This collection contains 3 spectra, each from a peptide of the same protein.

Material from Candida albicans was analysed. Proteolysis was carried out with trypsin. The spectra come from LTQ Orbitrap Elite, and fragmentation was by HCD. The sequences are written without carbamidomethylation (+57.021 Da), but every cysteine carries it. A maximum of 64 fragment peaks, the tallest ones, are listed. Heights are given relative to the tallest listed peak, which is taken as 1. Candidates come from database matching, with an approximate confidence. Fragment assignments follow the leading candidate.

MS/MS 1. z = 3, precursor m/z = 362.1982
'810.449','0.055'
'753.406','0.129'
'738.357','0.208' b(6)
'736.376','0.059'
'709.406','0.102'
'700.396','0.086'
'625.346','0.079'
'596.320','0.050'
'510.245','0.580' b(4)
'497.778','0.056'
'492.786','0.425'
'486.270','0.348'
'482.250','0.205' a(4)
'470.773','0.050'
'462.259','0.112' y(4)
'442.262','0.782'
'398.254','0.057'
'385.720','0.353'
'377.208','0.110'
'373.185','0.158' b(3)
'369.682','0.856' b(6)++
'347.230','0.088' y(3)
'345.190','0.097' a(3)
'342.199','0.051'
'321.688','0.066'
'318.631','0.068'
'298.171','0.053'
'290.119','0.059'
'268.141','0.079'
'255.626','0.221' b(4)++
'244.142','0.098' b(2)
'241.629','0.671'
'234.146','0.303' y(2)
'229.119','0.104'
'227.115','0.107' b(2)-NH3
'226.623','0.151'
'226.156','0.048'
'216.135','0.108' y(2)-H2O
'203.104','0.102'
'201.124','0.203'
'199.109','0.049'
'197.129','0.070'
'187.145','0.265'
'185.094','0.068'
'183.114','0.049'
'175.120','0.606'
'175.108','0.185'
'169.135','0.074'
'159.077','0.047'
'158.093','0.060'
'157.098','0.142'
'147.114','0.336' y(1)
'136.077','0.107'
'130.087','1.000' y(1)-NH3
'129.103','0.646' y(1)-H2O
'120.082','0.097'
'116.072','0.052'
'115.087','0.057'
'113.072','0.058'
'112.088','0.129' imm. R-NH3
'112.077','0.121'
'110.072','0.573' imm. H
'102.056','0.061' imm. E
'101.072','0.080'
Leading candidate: SREHLDLSK
Certainty: 99%

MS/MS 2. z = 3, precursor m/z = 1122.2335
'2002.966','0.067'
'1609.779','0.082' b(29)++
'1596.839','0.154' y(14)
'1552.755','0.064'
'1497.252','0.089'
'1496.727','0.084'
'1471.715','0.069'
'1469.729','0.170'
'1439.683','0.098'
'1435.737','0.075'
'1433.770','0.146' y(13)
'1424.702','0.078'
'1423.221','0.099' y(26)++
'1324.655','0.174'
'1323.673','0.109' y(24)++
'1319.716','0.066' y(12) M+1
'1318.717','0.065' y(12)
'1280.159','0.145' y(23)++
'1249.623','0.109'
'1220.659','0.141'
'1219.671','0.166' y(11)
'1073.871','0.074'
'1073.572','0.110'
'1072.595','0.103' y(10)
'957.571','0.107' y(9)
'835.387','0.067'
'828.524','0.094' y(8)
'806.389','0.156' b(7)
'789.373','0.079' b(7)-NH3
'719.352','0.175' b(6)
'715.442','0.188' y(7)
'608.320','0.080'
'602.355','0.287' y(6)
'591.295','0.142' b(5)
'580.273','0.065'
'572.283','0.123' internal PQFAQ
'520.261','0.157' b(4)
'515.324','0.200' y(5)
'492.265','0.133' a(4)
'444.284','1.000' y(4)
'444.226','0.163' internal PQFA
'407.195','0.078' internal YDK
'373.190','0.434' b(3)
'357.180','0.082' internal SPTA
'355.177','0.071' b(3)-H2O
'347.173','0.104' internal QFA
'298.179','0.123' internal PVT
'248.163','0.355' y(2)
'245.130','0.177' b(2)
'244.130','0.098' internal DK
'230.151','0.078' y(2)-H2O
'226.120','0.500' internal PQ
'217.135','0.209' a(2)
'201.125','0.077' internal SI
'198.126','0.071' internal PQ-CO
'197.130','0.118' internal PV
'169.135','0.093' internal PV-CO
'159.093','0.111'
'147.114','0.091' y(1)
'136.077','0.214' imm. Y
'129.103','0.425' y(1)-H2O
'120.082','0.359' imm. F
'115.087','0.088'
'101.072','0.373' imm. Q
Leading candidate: FPQFAQSPTASSIYDKYDVFDEILSAPVTK
Certainty: 99%

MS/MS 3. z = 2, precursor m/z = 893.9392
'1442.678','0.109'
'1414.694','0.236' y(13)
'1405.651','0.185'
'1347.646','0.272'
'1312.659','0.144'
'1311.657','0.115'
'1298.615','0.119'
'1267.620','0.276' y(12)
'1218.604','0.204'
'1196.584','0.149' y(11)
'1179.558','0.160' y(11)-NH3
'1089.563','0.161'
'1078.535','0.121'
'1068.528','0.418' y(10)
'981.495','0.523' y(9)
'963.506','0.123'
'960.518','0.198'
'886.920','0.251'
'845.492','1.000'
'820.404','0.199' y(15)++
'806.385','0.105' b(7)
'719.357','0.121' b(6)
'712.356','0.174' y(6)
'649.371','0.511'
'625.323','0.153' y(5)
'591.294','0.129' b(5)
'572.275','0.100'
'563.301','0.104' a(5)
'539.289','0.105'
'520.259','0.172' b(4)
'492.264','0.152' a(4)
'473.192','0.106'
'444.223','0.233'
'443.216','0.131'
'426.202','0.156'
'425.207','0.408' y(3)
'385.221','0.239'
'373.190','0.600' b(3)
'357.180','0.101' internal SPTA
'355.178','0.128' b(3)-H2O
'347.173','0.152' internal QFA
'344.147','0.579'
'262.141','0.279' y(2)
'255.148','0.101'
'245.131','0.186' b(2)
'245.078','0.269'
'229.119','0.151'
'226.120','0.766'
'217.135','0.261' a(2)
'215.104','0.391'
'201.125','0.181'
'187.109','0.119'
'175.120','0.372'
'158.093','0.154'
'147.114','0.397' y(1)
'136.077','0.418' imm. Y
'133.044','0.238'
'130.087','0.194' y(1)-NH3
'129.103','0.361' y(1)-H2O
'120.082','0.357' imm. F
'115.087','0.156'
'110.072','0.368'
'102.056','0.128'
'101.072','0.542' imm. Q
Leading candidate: FPQFAQSPTASSIYDK
Certainty: 99%

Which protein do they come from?
Dihydrolipoamide dehydrogenase-binding protein of pyruvate dehydrogenase complex (PDX1, Q5AKV6).

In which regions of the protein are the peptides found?
SREHLDLSK (223-231), FPQFAQSPTASSIYDK (302-317), FPQFAQSPTASSIYDKYDVFDEILSAPVTK (302-331).

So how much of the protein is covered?
The covered part amounts to 39 of 417 residues (9%).